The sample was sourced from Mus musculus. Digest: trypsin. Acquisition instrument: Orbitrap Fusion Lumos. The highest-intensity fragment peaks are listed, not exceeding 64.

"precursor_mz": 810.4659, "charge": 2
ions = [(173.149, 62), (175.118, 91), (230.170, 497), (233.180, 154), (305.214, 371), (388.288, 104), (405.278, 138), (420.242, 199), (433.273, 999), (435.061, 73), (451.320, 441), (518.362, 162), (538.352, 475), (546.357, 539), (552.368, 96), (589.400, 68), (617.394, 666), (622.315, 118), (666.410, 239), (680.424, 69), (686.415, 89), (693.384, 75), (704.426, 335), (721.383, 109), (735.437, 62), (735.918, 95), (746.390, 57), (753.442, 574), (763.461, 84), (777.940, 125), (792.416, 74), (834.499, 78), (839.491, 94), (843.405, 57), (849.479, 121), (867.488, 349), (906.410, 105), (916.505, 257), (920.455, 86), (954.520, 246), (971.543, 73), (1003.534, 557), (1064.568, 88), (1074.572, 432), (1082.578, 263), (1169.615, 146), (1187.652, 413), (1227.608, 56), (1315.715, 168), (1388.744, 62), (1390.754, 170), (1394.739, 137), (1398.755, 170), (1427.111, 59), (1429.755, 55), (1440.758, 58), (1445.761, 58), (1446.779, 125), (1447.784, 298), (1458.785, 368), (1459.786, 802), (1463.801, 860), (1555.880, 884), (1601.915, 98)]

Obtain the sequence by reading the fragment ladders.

The precursor sits at m/z 810.4659 with charge 2+, so the neutral mass is 1618.917 Da.

Take water plus a proton (19.018) as the start and read the y series from the C-terminus:
y1 451.320: +432.302 = K(+304.21)
y2 538.352: +87.032 = S
y3 666.410: +128.058 = Q
y4 753.442: +87.032 = S
y5 916.505: +163.063 = Y
y6 1003.534: +87.029 = S
y7 1074.572: +71.038 = A
y8 1187.652: +113.080 = L/I
What remains between the final y ion and the whole peptide (MH+)? 432.27 = Q with the terminal +304.21

Series: b; read from: N-terminus; start: a proton (1.007):
b1 433.273: +432.266 = Q with the terminal +304.21
b2 546.357: +113.084 = L/I
b3 617.394: +71.037 = A
b4 704.426: +87.032 = S
b5 867.488: +163.062 = Y
b6 954.520: +87.032 = S
b7 1082.578: +128.058 = Q
b8 1169.615: +87.037 = S
From the end of the b ladder to the whole peptide (MH+, less water): 432.30 = K(+304.21)

The matched peptide reads (tmtpro)-QLASYSQSK(tmtpro) and has a calculated mass of 1618.918 Da. The steps do not tell L from I, so the letters chosen there are not shown by the ladders.

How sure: 99%
Fragment annotation:
305.21 tag ion
405.28 a1
433.27 b1
451.32 y1
518.36 a2
538.35 y2
546.36 b2
589.40 a3
617.39 b3
666.41 y3
686.42 b4-18
704.43 b4
735.44 y4-18
753.44 y4
839.49 a5
849.48 b5-18
867.49 b5
916.51 y5
954.52 b6
1003.53 y6
1064.57 b7-18
1074.57 y7
1082.58 b7
1169.62 b8
1187.65 y8